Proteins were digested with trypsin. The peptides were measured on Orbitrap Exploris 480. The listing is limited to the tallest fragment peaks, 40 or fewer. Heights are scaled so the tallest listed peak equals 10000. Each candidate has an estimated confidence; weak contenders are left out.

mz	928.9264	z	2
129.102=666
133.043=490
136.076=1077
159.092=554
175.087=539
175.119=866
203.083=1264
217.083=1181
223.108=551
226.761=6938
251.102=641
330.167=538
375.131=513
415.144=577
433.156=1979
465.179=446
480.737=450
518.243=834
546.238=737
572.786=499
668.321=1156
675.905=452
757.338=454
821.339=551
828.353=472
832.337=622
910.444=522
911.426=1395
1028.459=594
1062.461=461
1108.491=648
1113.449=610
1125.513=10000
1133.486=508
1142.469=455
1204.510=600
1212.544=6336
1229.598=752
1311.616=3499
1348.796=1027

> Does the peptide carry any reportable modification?
Yes, the peptide bears carbamidomethylation on C11.

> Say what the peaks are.
133.043 immonium C(cam)
136.076 immonium Y
175.119 y1
217.083 b2
330.167 internal TDI
415.144 b4-H2O
433.156 b4
518.243 a5
546.238 b5
832.337 y6
1028.459 y8
1108.491 y9-NH3
1125.513 y9
1212.544 y10
1311.616 y11

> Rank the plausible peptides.
SETDIVSPPVC(cam)GNYYR (near certain)

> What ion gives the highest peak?
The peak at m/z 1125.513 belongs to y9, i.e. the last 9 residues (PPVCGNYYR), charge 1+.

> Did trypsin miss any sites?
No.

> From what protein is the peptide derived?
BATXSVMPII5 (A0A1L8D675, Bothrops atrox), residues 392 to 407.

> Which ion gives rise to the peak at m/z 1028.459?
m/z 1028.459 = y8; the last 8 residues (PVCGNYYR), charge 1+.